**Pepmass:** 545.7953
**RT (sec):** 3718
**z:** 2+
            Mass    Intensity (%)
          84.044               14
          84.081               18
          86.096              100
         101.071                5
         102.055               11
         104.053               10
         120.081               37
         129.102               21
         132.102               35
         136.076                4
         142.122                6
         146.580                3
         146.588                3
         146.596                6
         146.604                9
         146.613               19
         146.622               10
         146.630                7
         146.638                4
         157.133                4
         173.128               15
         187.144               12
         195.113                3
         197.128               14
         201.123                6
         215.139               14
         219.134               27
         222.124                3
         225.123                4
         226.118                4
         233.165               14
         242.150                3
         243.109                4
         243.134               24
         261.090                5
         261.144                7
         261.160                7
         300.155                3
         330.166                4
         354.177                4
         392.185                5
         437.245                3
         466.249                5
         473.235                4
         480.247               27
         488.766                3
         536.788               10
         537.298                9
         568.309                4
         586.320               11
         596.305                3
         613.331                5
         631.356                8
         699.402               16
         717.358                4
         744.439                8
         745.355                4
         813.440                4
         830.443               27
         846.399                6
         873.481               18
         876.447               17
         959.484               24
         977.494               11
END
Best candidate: ITDKQLMEI
Posterior probability: 0.99
Runners-up: n/a
Modified residues: none | Elemental formula: C47H83N11O16S | Mass error: +1.9 ppm | Explained intensity: 59% | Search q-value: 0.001 | Measured neutral mass: 1089.576 Da
Explained peaks: 84.044 imm(E-H2O) | 84.081 imm(K-NH3) | 86.096 imm(L/I) | 101.071 imm(Q) | 102.055 imm(E) | 104.053 imm(M) | 132.102 y1 | 187.144 a2 | 197.128 b2-H2O | 215.139 b2 | 242.150 int(QL) | 243.134 y2-H2O | 261.090 int(ME) | 261.144 y2 | 330.166 b3 | 392.185 y3 | 473.235 int(TDKQ) | 480.247 b8^2 | 536.788 precursor-H2O^2 | 568.309 b5-H2O | 586.320 b5 | 699.402 b6 | 830.443 b7 | 876.447 y7 | 959.484 b8 | 977.494 y8

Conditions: The sample analysed here came from Homo sapiens. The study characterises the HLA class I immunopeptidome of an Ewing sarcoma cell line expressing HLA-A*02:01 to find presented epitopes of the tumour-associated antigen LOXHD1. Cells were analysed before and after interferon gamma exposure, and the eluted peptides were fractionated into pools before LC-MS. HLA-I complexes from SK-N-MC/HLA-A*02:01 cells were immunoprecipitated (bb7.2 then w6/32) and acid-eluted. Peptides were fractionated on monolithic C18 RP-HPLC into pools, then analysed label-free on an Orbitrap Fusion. Recorded for this sample: run type: fraction series; strain: SK-N-MC expressing HLA-A*02:01; material: cells; health: Ewing sarcoma; treatment: interferon gamma; dose: 100 IU/mL; time: 24 h; extract: HLA class I peptides (bb7.2 immunoprecipitation); fraction: 2. No protease digestion was performed before the peptides were measured. Spectra from Orbitrap Fusion, fragmentation method HCD.